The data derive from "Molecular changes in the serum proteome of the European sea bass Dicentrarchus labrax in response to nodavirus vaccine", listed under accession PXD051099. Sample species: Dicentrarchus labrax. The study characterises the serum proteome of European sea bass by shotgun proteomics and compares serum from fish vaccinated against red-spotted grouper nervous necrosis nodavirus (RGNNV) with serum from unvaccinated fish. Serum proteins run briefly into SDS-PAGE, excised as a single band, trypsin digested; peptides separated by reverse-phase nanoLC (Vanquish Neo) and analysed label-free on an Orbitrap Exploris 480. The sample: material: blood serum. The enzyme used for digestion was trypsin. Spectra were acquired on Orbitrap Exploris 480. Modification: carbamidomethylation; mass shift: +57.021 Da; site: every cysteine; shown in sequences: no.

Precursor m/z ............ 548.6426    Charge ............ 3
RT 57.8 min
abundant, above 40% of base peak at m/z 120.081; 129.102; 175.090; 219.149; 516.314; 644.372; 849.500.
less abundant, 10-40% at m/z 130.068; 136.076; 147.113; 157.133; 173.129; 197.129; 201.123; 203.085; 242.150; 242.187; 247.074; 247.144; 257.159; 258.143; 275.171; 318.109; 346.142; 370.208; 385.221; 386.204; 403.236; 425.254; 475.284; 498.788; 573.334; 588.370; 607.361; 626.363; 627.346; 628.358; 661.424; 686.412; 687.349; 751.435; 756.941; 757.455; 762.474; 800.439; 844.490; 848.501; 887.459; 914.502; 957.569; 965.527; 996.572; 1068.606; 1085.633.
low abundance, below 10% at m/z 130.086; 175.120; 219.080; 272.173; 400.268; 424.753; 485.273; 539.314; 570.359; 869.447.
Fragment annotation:
  147.113 y1 +K
  275.171 y2 +Q
  516.314 y4 +LQ
  644.372 y5 +Q
  757.455 y6 +I
  844.490 y7 +S
  957.569 y8 +L
  1085.633 y9 +Q
  607.361 y10++ +K
  756.941 y13++ +ADL
  203.085 b2 +MA
  318.109 b3 +D
  687.349 b6 +LKQ
  800.439 b7 +L
  887.459 b8 +S
  129.102 y1-H2O
  130.086 y1-NH3
  257.159 y2-H2O
  258.143 y2-NH3
  385.221 y3-H2O
  386.204 y3-NH3
  627.346 y5-NH3
  1068.606 y9-NH3
  869.447 b8-H2O
  175.090 a2
  370.208 internal-QLQ
  485.273 internal-DLKQ
Proposed peptides: {"MADLKQLSIQLQQK": 0.99}
Elemental formula: C71H126N20O22S
Monoisotopic mass: 1642.9076 Da
Error: -1.0 ppm
Explained intensity: 49%
Bond coverage: 12 of 13
Order not shown by the fragments: L11-Q12